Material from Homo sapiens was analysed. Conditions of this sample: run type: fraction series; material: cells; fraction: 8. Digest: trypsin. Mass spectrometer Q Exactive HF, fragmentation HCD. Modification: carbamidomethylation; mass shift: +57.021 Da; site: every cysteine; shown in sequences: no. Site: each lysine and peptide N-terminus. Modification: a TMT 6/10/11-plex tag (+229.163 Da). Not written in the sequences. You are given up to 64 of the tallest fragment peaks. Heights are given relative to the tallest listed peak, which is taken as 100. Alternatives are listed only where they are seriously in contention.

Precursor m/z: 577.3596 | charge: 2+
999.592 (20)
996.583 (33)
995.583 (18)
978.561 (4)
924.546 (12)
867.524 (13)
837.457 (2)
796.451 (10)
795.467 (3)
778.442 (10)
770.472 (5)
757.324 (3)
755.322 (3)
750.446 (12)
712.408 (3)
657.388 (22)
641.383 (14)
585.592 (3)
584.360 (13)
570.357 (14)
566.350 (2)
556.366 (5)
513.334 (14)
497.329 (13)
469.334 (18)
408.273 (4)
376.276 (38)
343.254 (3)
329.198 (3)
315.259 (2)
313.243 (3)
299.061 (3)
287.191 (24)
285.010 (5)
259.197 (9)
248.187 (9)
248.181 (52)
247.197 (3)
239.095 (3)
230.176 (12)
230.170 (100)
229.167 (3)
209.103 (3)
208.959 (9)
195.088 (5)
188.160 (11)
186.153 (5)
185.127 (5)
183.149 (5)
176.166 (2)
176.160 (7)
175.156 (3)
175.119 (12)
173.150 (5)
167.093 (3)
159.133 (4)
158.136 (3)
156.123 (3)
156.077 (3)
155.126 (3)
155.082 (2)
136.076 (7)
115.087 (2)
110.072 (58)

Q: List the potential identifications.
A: GPLSGHK
Confidence in the match: confident, 99%

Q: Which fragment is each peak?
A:
H immonium 110.07
tag ion 230.17
a1 259.20
b1 287.19
y4^2 329.20
y1 376.28
a3 469.33
b3 497.33
y2 513.33
a4 556.37
b4-H2O 566.35
y3 570.36
b4 584.36
b5 641.38
y4 657.39
a6 750.45
y5 770.47
b6 778.44
y6 867.52

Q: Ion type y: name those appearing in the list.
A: y1, y2, y3, y4, y5 and y6.

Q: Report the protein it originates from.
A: Elongation factor G, mitochondrial (GFM1, Q96RP9), residues 597 to 603.

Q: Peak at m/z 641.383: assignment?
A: The identity of the m/z 641.383 peak is b5: the first 5 residues (GPLSG), charge 1+.

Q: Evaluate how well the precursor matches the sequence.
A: The calculated m/z comes out at 577.3583, for an error of +2.2 ppm.